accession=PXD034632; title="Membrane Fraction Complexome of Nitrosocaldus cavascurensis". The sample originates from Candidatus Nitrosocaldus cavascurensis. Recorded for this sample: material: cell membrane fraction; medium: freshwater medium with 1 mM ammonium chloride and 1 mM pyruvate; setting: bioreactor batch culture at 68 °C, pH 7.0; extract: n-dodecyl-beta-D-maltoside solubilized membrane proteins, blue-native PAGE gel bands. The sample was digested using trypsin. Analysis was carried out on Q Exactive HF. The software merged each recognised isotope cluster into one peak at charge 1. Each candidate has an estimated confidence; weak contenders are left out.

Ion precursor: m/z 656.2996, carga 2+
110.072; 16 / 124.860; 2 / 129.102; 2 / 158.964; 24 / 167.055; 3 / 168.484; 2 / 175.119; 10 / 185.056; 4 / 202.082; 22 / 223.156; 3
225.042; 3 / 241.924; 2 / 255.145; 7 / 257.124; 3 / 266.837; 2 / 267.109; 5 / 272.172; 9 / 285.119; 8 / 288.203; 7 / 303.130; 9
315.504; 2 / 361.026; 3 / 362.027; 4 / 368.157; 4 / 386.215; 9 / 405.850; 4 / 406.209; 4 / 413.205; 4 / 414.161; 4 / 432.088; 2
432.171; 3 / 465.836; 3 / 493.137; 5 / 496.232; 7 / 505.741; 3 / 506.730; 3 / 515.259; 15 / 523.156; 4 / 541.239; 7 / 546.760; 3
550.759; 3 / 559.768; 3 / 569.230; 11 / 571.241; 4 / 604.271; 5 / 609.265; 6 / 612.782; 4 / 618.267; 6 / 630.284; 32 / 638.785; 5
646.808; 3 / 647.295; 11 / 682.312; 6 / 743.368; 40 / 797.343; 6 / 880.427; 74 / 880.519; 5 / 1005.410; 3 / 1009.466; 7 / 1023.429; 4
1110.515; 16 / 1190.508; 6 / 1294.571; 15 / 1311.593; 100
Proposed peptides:
- SNTEHLDENPR, confident, 99%
Mods: none
Molecular formula: C52H82N18O22
Calculated mass: 1310.5851 Da
Precursor error: -0.3 ppm
Bond coverage: 10 of 10
Protein match: Putative adhesin (NCAV_1344, A0A2K5AS86)
Residues: 165-175
Neutral mass: 1310.585 Da
Specificity: one end was not made by the enzyme
Residues whose order the peaks leave open: none
Peaks accounted for: 110.07 is immonium H | 175.12 is y1 | 185.06 is b2-NH3 | 202.08 is b2 | 255.15 is y2-NH3 | 267.11 is EH internal | 272.17 is y2 | 285.12 is b5²⁺ | 303.13 is b3 | 368.16 is TEH internal | 386.22 is y3 | 414.16 is b4-H2O | 432.17 is b4 | 496.23 is y8-H2O²⁺ | 515.26 is y4 | 541.24 is a5 | 546.76 is y9-H2O²⁺ | 569.23 is b5 | 604.27 is y10-NH3²⁺ | 612.78 is y10²⁺ | 630.28 is y5 | 647.30 is precursor-H2O²⁺ | 682.31 is b6 | 743.37 is y6 | 797.34 is b7 | 880.43 is y7 | 1009.47 is y8 | 1110.52 is y9 | 1311.59 is precursor